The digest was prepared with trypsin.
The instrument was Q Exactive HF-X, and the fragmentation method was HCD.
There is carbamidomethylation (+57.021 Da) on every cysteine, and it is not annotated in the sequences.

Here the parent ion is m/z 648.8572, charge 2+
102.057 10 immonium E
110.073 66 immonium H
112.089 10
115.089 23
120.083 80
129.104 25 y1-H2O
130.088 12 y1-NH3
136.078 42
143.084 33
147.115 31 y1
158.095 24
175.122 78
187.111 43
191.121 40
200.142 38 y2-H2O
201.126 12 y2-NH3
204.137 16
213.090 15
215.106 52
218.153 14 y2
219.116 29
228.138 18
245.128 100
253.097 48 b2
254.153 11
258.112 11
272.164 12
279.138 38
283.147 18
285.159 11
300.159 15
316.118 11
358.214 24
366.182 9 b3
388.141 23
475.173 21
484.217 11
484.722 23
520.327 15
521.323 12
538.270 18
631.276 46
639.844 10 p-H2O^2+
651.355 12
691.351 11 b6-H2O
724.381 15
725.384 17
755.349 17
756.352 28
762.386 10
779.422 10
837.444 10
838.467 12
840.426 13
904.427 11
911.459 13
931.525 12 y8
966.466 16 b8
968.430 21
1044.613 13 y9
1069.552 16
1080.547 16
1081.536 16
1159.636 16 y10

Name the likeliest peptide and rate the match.
  HDIETLQELAK: probable

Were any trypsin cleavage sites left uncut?
Zero missed sites.

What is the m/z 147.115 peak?
Peak m/z 147.115 -> y1: the last residue (K), charge 1+.